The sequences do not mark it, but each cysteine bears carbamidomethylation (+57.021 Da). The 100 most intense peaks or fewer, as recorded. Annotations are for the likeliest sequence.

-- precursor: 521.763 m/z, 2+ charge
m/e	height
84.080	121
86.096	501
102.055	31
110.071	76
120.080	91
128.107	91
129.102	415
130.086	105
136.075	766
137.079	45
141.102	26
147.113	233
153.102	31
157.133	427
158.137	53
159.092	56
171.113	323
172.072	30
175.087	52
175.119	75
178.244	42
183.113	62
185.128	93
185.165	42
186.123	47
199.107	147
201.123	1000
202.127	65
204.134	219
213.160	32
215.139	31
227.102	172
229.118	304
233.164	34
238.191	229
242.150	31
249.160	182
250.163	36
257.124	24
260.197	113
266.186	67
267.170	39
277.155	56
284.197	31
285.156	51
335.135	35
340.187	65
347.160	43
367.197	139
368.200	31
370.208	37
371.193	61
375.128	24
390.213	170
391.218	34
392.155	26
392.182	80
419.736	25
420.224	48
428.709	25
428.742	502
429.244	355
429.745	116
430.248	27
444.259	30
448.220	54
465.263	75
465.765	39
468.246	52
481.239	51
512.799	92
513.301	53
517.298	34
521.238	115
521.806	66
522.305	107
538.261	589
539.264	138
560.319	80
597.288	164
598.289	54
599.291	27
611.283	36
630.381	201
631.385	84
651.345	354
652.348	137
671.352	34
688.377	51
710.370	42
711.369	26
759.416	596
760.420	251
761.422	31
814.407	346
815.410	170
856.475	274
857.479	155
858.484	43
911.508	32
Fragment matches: y1 = 147.113, y2 = 204.134, y3 = 367.197, y4 = 481.239, y5 = 538.261, y6 = 651.345, y7 = 814.407, b2 = 229.118, b3 = 392.182, y1-H2O = 129.102, y1-NH3 = 130.086, y2-H2O = 186.123, a2 = 201.123, IG internal = 171.113, GN internal = 172.072, LY-CO internal = 249.160, LY internal = 277.155, IGN internal = 285.156, GNY internal = 335.135, GNYG internal = 392.155, YIGN internal = 448.220, imm(K-NH3) = 84.080, imm(L/I) = 86.096, imm(Y) = 136.075, imm(Y) M+1 = 137.079, a2 M+1 = 202.127, LY-CO internal M+1 = 250.163, y3 M+1 = 368.200, y5 M+1 = 539.264, y6 M+1 = 652.348, y7 M+1 = 815.410
Hits:
1. DLYIGNYGK, 99%
Modifications: none
Calculated mass: 1041.5131 Da
Matched intensity: 50%
Bonds covered: 7 of 8
Order not fixed by the main ion series: D1-L2

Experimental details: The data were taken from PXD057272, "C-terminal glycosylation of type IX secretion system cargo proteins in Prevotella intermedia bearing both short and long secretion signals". The sample was obtained from Prevotella intermedia ATCC 25611 = DSM 20706. Sample conditions: strain: ATCC 25611; medium: brain-heart infusion and tryptic soy broth with hemin, vitamin K and cysteine; time: 24 h growth. The proteins had been digested by trypsin. Mass spectrometer: Orbitrap Fusion Lumos.